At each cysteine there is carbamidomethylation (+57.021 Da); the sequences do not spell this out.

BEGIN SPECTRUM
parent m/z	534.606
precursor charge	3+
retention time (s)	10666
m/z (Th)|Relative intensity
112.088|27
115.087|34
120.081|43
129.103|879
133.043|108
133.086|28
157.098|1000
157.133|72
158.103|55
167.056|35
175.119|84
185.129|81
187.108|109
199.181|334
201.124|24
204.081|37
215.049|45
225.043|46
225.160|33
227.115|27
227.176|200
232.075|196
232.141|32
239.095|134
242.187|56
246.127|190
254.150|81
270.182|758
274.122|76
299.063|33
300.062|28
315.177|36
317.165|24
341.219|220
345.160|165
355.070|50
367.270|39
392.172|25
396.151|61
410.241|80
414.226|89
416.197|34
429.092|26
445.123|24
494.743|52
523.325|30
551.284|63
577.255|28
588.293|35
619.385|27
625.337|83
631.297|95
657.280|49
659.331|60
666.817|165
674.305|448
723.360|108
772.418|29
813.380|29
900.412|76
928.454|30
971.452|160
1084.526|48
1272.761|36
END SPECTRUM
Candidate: [Carbamyl]-LLACIASRPGQCGR
Reliability: high, 99%
Mods: carbamylation on the N-terminus; Molecular formula: C64H112N24O20S2; Cleavages seen: 10 of 13; Taxon: Homo sapiens; Residues the ladder does not order: A6-R8, G10-Q11
Identified fragments:
175.119  y1
232.141  y2
392.172  y3
577.255  y5
674.305  y6
494.743  y9++
551.284  y10++
631.297  y11++
666.817  y12++
723.360  y13++
157.098  b1
270.182  b2
341.219  b3
657.280  y6-NH3
813.380  y7-NH3
900.412  y8-NH3
971.452  y9-NH3
1084.526  y10-NH3
129.103  a1
242.187  a2
157.133  internal LA-CO
185.129  internal LA
204.081  internal AC-CO
232.075  internal AC
246.127  internal CI-CO
274.122  internal CI
315.177  internal ASR
345.160  internal LAC
416.197  internal ACIA
112.088  Imm-R-NH3
133.043  Imm-C(cam)
158.103  b1 13C

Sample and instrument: The sample was obtained from Homo sapiens. Method study testing whether an ultra-tolerant (±500 Da) Sequest database search can assign the many unmatched MS/MS spectra in shotgun proteomics as peptides carrying known or unknown modifications. A deep HEK293T cell proteome dataset, fractionated into 12 fractions each acquired twice, served as test data. Recorded for this sample: strain: HEK293T; material: cells; method: Q Exactive, data-dependent MS/MS. The digestion used trypsin. Peptides were fragmented with HCD.